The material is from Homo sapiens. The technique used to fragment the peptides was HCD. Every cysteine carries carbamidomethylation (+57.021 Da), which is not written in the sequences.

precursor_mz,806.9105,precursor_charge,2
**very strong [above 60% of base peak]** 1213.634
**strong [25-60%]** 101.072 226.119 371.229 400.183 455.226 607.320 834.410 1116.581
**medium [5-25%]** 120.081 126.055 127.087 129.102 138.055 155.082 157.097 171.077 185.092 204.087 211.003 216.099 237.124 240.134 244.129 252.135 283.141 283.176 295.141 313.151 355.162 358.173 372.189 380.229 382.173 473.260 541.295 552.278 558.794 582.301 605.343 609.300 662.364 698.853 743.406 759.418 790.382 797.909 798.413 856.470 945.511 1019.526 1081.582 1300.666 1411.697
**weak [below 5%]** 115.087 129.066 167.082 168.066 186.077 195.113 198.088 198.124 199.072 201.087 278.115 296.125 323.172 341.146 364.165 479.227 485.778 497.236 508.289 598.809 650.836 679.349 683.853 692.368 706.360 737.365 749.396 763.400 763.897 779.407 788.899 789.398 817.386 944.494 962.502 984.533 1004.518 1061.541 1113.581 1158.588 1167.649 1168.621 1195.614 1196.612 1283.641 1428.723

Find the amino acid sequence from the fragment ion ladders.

The precursor's neutral mass is 1611.806 Da, given m/z 806.9105 and charge 2+.

y ladder as read from the C-terminus, with water plus a proton (19.018) as the base:
y(n) 358.173: +339.155 = a gap (residues unknown)
y(n) 455.226: +97.053 = P
y(n) 552.278: +97.052 = P
y(n) 609.300: +57.022 = G
y(n) 737.365: +128.065 = Q
y(n) 834.410: +97.045 = P
y(n) 962.502: +128.092 = K
y(n) 1019.526: +57.024 = G
y(n) 1116.581: +97.055 = P
y(n) 1213.634: +97.053 = P
y(n) 1300.666: +87.032 = S
y(n) 1428.723: +128.057 = Q
Last y ion to whole peptide (MH+): 184.09 = possibly P + S

Start at 1.007 (a proton) and follow the b series from the N-terminus:
b2 185.092: +184.085 = possibly P + S
b3 313.151: +128.059 = Q
b4 400.183: +87.032 = S
b5 497.236: +97.053 = P
b(n) 779.407: +282.171 = a gap (residues unknown)
b(n) 1004.518: +225.111 = possibly P + Q
b(n) 1061.541: +57.023 = G
b(n) 1158.588: +97.047 = P

What the steps support is <gap 184.085>QSPPGKPQGPP<gap 339.155>; they leave the rest open.

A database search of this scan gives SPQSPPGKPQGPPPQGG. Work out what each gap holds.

Gap 184.085 -> SP (184.085)
Gap 339.155 -> PQGG (339.154)
Peptide mass: 1611.801 Da (calculated).

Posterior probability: 99%
Peak annotations: 101.07 (Imm-Q), 127.09 (PG-CO internal), 155.08 (PG internal), 157.10 (a2), 167.08 (b2-H2O), 185.09 (b2), 195.11 (PP internal), 198.09 (QS-H2O internal), 198.12 (PQ-CO internal), 216.10 (QS internal), 226.12 (PQ internal), 252.14 (PPG internal), 283.14 (PQG internal), 283.18 (PGK internal), 295.14 (b3-H2O), 296.13 (b3-NH3), 313.15 (b3), 323.17 (PPQ internal), 341.15 (y4-NH3), 358.17 (y4), 372.19 (a4), 380.23 (PPGK internal), 382.17 (b4-H2O), 400.18 (b4), 455.23 (y5), 479.23 (b5-H2O), 497.24 (b5), 508.29 (PGKPQ internal), 552.28 (y6), 558.79 (y12++), 598.81 (y13-NH3++), 605.34 (PPGKPQ internal), 607.32 (y13++), 609.30 (y7), 650.84 (y14++), 737.37 (y8), 763.40 (y16++), 763.90 (y16++ iso1), 779.41 (b8), 797.91 (parent-H2O++), 798.41 (parent-H2O++ iso1), 817.39 (y9-NH3), 834.41 (y9), 962.50 (y10), 1004.52 (b10), 1019.53 (y11), 1061.54 (b11), 1116.58 (y12), 1158.59 (b12), 1196.61 (y13-NH3), 1213.63 (y13), 1283.64 (y14-NH3), 1300.67 (y14), 1411.70 (y15-NH3), 1428.72 (y15)